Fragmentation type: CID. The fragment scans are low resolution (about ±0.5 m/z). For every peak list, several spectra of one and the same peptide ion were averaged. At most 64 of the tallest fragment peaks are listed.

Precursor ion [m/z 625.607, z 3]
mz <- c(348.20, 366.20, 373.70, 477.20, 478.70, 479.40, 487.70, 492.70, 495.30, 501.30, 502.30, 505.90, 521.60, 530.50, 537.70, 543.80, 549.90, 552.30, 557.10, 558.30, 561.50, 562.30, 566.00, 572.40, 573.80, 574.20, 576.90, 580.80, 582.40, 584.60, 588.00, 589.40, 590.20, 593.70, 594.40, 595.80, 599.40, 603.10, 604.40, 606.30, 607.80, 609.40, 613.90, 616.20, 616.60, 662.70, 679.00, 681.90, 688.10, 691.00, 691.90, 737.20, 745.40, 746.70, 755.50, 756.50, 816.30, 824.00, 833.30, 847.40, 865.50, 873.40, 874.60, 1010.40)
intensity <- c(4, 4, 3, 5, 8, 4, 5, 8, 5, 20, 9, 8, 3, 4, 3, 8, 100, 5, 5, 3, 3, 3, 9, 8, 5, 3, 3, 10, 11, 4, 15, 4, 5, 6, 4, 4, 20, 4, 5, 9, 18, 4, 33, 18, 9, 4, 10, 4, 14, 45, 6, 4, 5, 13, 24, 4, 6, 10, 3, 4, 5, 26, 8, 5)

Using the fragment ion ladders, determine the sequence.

For precursor m/z 625.607 and charge 3+: neutral mass 1873.799 Da.

y series, C-terminal residue first, counted from water plus a proton (19.018):
y? 501.30: +482.28 = a gap of unknown composition
y? 616.20: +114.90 = D
y? 745.40: +129.20 = E
y? 816.30: +70.90 = A
y? 873.40: +57.10 = G
y? 1010.40: +137.00 = H
Delta mass, final y ion to intact peptide (MH+): 864.41 = a gap of unknown composition

b series, reading in from the N-terminus, initial value a proton (1.007):
b? 366.20: +365.19 = a gap of unknown composition
b? 495.30: +129.10 = E
b? 552.30: +57.00 = G
b? 609.40: +57.10 = G
b? 865.50: +256.10 = a mass that would fit K/Q + K/Q

From these steps alone: [gap 365.19]EGG[gap 256.10]HGAED[gap 482.28].

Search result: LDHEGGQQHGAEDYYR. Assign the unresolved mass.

LDH weighs 365.170, for the gap of 365.19.
QQ weighs 256.117, for the gap of 256.10.
YYR weighs 482.228, for the gap of 482.28.
Total: 1873.798 Da calculated, 1873.799 Da from the precursor.

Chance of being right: 99%
Annotation: b3 = 366.20; b4-H2O = 477.20; b4 = 495.30; y3 = 501.30; y8++ = 505.90; y14+++ = 549.90; b5 = 552.30; b11++ = 566.00; y15+++ = 588.00; y4-NH3 = 599.40; b6 = 609.40; y4 = 616.20; b13-H2O++ = 679.00; b13++ = 688.10; y12++ = 691.00; y5 = 745.40; y13++ = 755.50; y6 = 816.30; y14++ = 824.00; b8 = 865.50; y7 = 873.40; y7 isotope = 874.60; y8 = 1010.40